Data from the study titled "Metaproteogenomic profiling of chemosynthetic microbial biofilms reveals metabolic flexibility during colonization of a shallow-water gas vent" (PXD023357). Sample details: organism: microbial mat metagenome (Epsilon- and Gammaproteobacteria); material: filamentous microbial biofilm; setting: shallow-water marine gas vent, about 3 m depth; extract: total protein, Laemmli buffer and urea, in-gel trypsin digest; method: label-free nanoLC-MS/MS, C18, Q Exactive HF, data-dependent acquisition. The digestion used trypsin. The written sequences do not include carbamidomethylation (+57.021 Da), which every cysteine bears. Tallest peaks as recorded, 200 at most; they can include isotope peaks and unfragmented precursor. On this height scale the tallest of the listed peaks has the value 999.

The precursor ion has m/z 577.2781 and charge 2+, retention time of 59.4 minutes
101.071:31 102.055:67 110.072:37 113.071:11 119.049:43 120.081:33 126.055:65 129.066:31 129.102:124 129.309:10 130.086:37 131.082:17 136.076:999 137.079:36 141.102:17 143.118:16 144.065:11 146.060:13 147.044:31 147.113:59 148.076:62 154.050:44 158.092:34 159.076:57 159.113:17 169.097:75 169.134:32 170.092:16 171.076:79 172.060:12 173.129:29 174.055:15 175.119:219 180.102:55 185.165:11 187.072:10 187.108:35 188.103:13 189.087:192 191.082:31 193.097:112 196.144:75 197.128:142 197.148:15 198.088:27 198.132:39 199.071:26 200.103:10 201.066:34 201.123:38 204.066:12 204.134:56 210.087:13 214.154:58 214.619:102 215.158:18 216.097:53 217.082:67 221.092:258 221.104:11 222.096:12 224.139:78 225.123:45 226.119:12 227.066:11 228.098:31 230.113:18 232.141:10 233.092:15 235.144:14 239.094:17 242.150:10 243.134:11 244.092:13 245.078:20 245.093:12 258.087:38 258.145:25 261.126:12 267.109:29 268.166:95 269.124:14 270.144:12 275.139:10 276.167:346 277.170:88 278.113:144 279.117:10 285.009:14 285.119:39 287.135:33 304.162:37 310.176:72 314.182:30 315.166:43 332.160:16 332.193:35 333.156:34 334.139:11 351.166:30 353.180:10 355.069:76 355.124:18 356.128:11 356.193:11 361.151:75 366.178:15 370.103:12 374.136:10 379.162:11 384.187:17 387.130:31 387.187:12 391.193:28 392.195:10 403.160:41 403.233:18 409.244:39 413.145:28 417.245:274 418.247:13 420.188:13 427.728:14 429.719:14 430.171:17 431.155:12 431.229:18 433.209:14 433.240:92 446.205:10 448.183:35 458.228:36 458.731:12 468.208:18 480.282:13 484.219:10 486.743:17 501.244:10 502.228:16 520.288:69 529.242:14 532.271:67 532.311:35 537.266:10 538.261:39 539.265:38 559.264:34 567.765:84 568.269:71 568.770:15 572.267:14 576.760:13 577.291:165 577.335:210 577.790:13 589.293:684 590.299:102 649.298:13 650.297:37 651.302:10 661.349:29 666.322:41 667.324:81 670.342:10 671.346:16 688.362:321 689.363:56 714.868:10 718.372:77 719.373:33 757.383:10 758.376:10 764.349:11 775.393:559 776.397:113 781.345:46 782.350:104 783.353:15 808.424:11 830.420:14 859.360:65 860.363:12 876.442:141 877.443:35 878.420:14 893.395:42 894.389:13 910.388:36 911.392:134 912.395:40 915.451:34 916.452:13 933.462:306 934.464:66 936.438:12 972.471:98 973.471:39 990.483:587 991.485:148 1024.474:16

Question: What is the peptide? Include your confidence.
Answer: YGGTSVGDLER, 99%

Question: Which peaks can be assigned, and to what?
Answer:
175.119  y1
304.162  y2
417.245  y3
532.271  y4
589.293  y5
688.362  y6
775.393  y7
876.442  y8
933.462  y9
990.483  y10
221.092  b2
278.113  b3
379.162  b4
158.092  y1-NH3
287.135  y2-NH3
572.267  y5-NH3
757.383  y7-H2O
429.719  y8-H2O++
915.451  y9-H2O
458.228  y9-H2O++
972.471  y10-H2O
486.743  y10-H2O++
361.151  b4-H2O
448.183  b5-H2O
193.097  a2
351.166  a4
131.082  GT-CO internal
159.076  GT internal
159.113  SV-CO internal
169.097  SV-H2O internal
171.076  TS-H2O internal
187.108  SV internal
189.087  TS internal
198.088  GGT-H2O internal
216.097  GGT internal
225.123  LE-H2O internal
243.134  LE internal
102.055  imm(E)
136.076  imm(Y)
137.079  imm(Y) iso1
222.096  b2 iso1
279.117  b3 iso1
418.247  y3 iso1
458.731  y9-H2O++ iso1
590.299  y5 iso1
689.363  y6 iso1
776.397  y7 iso1
877.443  y8 iso1
916.452  y9-H2O iso1
934.464  y9 iso1
973.471  y10-H2O iso1
991.485  y10 iso1

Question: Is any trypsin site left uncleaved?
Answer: Zero.

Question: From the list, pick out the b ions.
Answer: b2, b3 and b4.